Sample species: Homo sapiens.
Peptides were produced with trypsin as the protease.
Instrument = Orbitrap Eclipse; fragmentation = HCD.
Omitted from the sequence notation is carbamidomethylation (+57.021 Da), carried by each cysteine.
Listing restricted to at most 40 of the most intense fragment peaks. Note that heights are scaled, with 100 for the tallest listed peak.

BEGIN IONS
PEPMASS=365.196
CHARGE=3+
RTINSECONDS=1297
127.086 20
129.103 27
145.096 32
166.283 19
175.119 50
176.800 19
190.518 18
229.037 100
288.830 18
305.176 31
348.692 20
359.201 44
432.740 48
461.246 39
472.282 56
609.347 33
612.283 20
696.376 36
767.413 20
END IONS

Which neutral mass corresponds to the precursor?
1092.566 Da; that is (m/z − 1.00728) times 3.

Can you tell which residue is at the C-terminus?
Arginine, R.

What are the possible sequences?
ATGPASHISPR
Confidence: confident, 99%

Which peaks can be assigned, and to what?
m/z 472.282: y4
m/z 175.119: y1
m/z 432.740: y8 2+
m/z 359.201: y3
m/z 461.246: y9 2+
m/z 696.376: y6
m/z 609.347: y5
m/z 145.096: a2
m/z 305.176: y5 2+
m/z 348.692: y6 2+
m/z 767.413: y7
m/z 288.830: y8 3+